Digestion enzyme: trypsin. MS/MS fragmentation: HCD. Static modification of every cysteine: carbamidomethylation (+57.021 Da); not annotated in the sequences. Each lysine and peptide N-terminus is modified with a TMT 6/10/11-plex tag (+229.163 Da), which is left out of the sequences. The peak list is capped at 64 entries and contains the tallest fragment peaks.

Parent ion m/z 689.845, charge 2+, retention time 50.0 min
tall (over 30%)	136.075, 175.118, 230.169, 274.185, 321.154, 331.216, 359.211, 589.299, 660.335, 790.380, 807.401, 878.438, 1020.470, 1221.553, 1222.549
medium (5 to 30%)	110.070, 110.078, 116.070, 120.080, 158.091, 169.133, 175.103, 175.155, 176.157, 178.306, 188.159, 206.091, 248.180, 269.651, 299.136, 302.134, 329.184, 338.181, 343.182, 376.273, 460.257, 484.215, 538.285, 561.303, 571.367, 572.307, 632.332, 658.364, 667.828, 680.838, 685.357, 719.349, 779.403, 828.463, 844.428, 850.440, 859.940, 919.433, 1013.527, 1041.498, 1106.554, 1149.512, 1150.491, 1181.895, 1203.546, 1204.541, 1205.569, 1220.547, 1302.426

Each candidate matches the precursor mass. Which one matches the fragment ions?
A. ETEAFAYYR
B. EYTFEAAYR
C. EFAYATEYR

A, peptide ETEAFAYYR.

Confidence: 0.99
Peaks accounted for:
175.118 y1
230.169 intact tag
136.075 Imm-Y
878.438 b6
660.335 b4
807.401 b5
359.211 b1
321.154 y2-17
589.299 b3
1020.470 y8
331.216 a1
790.380 y6
1041.498 b7
120.080 Imm-F
158.091 y1-17
484.215 y3-17
338.181 y2
779.403 a5
460.257 b2
561.303 a3
680.838 precursor-18^2+
919.433 y7
850.440 a6
719.349 y5
302.134 int TEA